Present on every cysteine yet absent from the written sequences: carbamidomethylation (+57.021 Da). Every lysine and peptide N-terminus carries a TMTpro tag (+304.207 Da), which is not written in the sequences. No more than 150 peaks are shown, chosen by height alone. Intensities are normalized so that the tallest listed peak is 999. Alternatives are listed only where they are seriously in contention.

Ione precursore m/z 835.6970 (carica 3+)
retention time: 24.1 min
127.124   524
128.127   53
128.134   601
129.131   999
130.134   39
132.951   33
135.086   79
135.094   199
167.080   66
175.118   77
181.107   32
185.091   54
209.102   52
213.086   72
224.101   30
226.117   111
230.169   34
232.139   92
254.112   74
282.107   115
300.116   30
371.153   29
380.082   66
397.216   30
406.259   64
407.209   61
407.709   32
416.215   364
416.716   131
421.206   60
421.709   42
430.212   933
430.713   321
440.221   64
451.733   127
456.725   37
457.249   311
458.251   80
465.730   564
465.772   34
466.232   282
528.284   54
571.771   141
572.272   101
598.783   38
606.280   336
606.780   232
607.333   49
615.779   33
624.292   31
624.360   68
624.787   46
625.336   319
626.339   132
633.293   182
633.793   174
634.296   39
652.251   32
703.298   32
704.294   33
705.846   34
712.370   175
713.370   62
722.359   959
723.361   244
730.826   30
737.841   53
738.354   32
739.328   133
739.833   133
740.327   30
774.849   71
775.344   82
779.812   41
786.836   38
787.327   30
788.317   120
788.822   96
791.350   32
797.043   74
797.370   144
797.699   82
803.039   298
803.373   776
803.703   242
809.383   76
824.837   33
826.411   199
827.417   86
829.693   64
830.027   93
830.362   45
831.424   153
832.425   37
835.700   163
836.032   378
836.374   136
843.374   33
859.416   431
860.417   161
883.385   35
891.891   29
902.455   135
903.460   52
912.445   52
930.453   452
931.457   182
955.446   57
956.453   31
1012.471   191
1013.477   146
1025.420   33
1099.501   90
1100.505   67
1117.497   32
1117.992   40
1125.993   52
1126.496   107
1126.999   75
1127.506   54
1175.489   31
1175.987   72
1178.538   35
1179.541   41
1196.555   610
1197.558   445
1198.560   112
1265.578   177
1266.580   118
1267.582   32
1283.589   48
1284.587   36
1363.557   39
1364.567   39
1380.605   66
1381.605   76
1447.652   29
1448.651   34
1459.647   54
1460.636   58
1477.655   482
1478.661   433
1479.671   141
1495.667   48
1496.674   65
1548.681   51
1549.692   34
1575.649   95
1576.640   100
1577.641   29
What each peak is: y1 +R (175.118) | y2 +G (232.139) | y4 +PQ (457.249) | y5 +A (528.284) | y6 +P (625.336) | y7 +S (712.370) | y8 +N (826.411) | y9 +E (955.446) | y10 +G (1012.471) | y11 +S (1099.501) | y12 +P (1196.555) | y12 2+ (598.783) | y13 +S[+79.9663] (1363.557) | y15 2+ +PD (788.317) | b1 +T (406.259) | b4 +SGG (607.333) | b5 +D (722.359) | b6 +H (859.416) | b6 2+ (430.212) | b7 +A (930.453) | b7 2+ (465.730) | b9 2+ +PD (571.771) | y4-NH3 (440.221) | y8-NH3 (809.383) | y12-H2O (1178.538) | y12-NH3 (1179.541) | y13-H3PO4 (1265.578) | y13-H3PO4 2+ (633.293) | y14-H3PO4 (1380.605) | y15-H3PO4 (1477.655) | y15-H3PO4 2+ (739.328) | y15-NH3 2+ (779.812) | y16-H3PO4 (1548.681) | y16-H3PO4 2+ (774.849) | y17-H3PO4 2+ (843.374) | b6-H2O 2+ (421.206) | b7-H2O (912.445) | b7-H2O 2+ (456.725) | b10-H3PO4 2+ (606.280) | b14-H3PO4 2+ (791.350) | b16-H3PO4 2+ (891.891) | a6 (831.424) | a7 (902.455) | precursor-H3PO4 3+ (803.039) | precursor-H2O 3+ (829.693) | precursor 3+ (835.700) | int. PS-H2O (167.080) | int. HA-CO (181.107) | int. PS (185.091) | int. HA (209.102) | int. PD (213.086) | int. PQ (226.117) | int. PSGE (371.153) | int. PDS[+79.9663] (380.082) | reporter ion (127.124) | reporter ion (128.127) | reporter ion (128.134) | reporter ion (129.131) | reporter ion (130.134) | b6-H2O 2+ isotope (421.709) | b6 2+ isotope (430.713) | y4 isotope (458.251) | b7 2+ isotope (466.232) | b9 2+ isotope (572.272) | b10-H3PO4 2+ isotope (606.780) | y6 isotope (626.339) | y13-H3PO4 2+ isotope (633.793) | y13-H3PO4 2+ 2nd isotope (634.296) | y7 isotope (713.370) | b5 isotope (723.361) | y15-H3PO4 2+ isotope (739.833) | y15 2+ isotope (788.822) | precursor-H3PO4 3+ isotope (803.373) | precursor-H3PO4 3+ 2nd isotope (803.703) | y8 isotope (827.417) | precursor-H2O 3+ isotope (830.027) | precursor-H2O 3+ 2nd isotope (830.362) | a6 isotope (832.425) | precursor 3+ isotope (836.032) | precursor 3+ 2nd isotope (836.374) | b6 isotope (860.417) | a7 isotope (903.460) | b7 isotope (931.457) | y9 isotope (956.453) | y10 isotope (1013.477) | y11 isotope (1100.505) | y12 isotope (1197.558) | y12 2nd isotope (1198.560) | y13-H3PO4 isotope (1266.580) | y13-H3PO4 2nd isotope (1267.582) | y13 isotope (1364.567) | y14-H3PO4 isotope (1381.605) | y15-H3PO4 isotope (1478.661) | y15-H3PO4 2nd isotope (1479.671) | y16-H3PO4 isotope (1549.692)
Peptide candidates:
1. TSGGDHAPDS[+79.9663]PSGENSPAPQGR (secure, 99%)
Calculated mass: 2504.0890 Da
Precursor mass error: -7.9 ppm
Matched intensity: 83%
Bond coverage: 17 of 21
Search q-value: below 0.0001
Protein's organism: Homo sapiens
Neutral mass: 2504.069 Da

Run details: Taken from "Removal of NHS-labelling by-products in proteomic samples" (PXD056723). The study covers Homo sapiens and Bos taurus. The proteins had been digested by trypsin. Acquired on Orbitrap Ascend with HCD.